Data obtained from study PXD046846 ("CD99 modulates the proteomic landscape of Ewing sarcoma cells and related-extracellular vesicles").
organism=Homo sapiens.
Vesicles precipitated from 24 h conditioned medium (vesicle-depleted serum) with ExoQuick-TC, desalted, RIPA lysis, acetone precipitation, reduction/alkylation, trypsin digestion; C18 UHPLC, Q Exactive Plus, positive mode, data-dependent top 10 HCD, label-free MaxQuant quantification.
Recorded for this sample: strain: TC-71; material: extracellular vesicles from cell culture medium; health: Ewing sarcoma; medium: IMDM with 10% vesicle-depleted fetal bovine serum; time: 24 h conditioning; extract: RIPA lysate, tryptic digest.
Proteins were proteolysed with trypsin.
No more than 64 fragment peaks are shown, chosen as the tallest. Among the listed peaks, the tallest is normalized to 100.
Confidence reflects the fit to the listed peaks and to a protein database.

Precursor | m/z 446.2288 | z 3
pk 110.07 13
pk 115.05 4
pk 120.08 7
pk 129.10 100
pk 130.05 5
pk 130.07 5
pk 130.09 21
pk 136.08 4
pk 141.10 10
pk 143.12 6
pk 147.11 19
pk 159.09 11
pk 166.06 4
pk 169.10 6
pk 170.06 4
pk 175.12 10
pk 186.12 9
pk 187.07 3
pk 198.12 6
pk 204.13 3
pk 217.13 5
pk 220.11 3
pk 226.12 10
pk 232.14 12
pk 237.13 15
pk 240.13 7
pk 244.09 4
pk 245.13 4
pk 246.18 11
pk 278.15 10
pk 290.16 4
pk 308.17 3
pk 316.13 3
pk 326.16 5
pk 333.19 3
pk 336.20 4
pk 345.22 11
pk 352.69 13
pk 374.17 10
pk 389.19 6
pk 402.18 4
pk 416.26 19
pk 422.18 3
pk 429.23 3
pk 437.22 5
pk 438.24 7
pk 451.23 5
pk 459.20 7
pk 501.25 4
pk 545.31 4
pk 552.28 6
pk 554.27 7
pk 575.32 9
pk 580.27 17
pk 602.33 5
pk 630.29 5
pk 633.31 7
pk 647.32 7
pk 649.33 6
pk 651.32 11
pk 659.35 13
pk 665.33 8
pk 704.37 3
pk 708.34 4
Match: GKWEK[+57.0215]PFEMK 55%; else [+57.0215]-GKWEKPFEMK 10%
The fragments leave the site open.
Precursor neutral mass: 1335.665 Da
Annotation, taking the likeliest candidate:
imm. F	120.08
y1-H2O	129.10
y1-NH3	130.09
y1	147.11
imm. W	159.09
b2-NH3	169.10
b2	186.12
y2	278.15
y5++	326.16
int(PFE)	374.17
y3-H2O	389.19
b4	501.25
y4	554.27
y5-H2O	633.31
y5	651.32